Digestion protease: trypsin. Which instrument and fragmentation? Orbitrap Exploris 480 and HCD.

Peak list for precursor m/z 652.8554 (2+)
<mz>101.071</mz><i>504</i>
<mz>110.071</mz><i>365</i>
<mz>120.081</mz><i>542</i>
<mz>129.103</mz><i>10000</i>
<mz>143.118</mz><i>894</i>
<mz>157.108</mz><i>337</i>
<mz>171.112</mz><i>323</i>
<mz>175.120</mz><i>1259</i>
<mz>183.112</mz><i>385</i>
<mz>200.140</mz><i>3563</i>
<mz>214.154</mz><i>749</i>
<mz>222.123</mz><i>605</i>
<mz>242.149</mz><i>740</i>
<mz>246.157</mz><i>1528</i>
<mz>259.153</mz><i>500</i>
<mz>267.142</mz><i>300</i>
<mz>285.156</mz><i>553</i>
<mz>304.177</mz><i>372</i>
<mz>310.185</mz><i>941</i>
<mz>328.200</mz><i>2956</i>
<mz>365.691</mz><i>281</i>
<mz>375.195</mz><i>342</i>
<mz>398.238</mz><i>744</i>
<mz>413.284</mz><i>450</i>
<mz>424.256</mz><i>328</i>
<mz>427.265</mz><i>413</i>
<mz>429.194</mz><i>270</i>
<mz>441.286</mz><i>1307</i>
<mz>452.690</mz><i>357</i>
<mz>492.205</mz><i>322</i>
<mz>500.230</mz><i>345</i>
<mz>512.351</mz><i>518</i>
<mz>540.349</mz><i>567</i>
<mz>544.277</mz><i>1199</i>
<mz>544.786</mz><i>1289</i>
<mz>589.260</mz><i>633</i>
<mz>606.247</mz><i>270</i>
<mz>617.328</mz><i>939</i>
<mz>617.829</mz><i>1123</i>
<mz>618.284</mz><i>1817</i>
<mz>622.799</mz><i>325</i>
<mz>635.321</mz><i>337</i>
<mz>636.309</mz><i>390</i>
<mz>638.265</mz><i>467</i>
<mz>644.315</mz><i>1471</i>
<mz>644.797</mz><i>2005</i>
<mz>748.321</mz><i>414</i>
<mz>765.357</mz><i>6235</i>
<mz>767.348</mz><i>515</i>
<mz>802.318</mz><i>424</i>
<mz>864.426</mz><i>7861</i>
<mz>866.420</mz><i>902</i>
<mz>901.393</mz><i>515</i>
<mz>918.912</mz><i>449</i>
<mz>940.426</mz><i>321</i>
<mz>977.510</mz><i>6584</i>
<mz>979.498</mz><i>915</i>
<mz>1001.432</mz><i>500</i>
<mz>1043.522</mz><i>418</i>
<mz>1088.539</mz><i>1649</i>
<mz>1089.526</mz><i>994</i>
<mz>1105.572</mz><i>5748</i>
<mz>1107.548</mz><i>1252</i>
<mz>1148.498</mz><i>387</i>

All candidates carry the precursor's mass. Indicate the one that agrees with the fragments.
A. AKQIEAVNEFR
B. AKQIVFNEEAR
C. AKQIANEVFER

B. b and y ions that find a matching peak: 8 for A, 13 for B and 8 for C.

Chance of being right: 99%
Peak annotations: 175.120 [y1], 246.157 [y2], 375.195 [y3], 618.284 [y5], 765.357 [y6], 864.426 [y7], 977.510 [y8], 1105.572 [y9], 617.328 [y10++], 200.140 [b2], 328.200 [b3], 441.286 [b4], 540.349 [b5], 157.108 [y1-H2O], 748.321 [y6-NH3], 1088.539 [y9-NH3], 544.277 [y9-H2O++], 183.112 [b2-NH3], 310.185 [b3-H2O], 424.256 [b4-NH3], 214.154 [internal-QI-CO], 242.149 [internal-QI], 101.071 [immonium Q], 120.081 [immonium F], 617.829 [y10++ isotope]